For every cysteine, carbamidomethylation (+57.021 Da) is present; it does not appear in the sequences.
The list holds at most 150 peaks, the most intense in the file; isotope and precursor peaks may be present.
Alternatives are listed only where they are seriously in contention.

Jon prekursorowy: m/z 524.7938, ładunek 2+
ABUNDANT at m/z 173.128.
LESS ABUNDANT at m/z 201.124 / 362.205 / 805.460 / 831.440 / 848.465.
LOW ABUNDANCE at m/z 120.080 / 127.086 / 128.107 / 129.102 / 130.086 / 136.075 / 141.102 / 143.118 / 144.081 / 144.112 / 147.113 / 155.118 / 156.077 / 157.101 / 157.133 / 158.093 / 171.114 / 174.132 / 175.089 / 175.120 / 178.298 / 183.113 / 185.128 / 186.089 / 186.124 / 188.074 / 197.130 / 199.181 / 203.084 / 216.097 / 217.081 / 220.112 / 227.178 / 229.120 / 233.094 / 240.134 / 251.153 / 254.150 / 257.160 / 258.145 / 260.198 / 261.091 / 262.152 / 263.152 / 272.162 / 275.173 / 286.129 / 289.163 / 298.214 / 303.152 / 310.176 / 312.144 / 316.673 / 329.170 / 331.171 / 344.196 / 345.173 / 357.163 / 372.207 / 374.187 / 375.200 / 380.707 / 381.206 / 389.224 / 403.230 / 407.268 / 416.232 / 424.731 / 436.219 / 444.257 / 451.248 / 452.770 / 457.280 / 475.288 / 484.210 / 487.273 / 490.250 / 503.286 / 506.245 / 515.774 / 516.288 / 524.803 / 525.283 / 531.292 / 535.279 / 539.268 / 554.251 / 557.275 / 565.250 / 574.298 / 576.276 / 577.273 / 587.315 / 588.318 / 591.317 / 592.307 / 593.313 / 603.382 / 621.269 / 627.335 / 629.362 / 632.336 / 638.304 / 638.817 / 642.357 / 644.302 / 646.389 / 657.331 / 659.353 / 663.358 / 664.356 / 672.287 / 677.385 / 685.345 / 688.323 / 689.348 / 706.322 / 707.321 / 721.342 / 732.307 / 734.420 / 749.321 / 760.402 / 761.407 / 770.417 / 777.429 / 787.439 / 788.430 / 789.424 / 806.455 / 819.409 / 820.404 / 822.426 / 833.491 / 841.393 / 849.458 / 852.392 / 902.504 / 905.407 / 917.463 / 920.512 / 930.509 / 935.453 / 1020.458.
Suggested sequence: TVAMK[+43.0058]ISQK - probable
Mods: carbamylation on K5; Formula: C44H81N13O14S; Calculated mass: 1047.5747 Da; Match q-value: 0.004; Organism: Mus musculus
Fragment matches: 129.102 [y1-H2O], 130.086 [y1-NH3], 143.118 [internal VA-CO], 147.113 [y1], 171.114 [internal VA], 173.128 [a2], 174.132 [a2 M+1], 175.089 [internal AM-CO], 183.113 [b2-H2O], 201.124 [b2], 203.084 [internal AM], 216.097 [internal SQ], 254.150 [b3-H2O], 257.160 [y2-H2O], 258.145 [y2-NH3], 272.162 [b3], 275.173 [y2], 344.196 [b6²⁺], 345.173 [y3-NH3], 362.205 [y3], 374.187 [internal AMK[+43.0058]], 380.707 [y6-NH3²⁺], 389.224 [y6²⁺], 416.232 [y7-NH3²⁺], 424.731 [y7²⁺], 457.280 [y4-H2O], 475.288 [y4], 487.273 [internal AMK[+43.0058]I], 516.288 [precursor-NH3²⁺], 557.275 [b5-NH3], 574.298 [b5], 629.362 [y5-NH3], 646.389 [y5], 760.402 [y6-NH3], 761.407 [y6-NH3 M+1], 777.429 [y6], 831.440 [y7-NH3], 848.465 [y7], 930.509 [y8-NH3]

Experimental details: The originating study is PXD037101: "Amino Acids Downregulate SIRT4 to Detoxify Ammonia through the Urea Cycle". The sample is from Mus musculus. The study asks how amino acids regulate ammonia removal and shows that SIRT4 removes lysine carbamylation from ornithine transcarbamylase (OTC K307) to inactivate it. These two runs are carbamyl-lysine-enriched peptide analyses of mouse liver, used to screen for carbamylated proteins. Sample details: material: liver; extract: carbamyl-lysine peptide immunoenrichment. Protein digestion was performed with trypsin. Data were collected with HCD fragmentation on Orbitrap Fusion Lumos.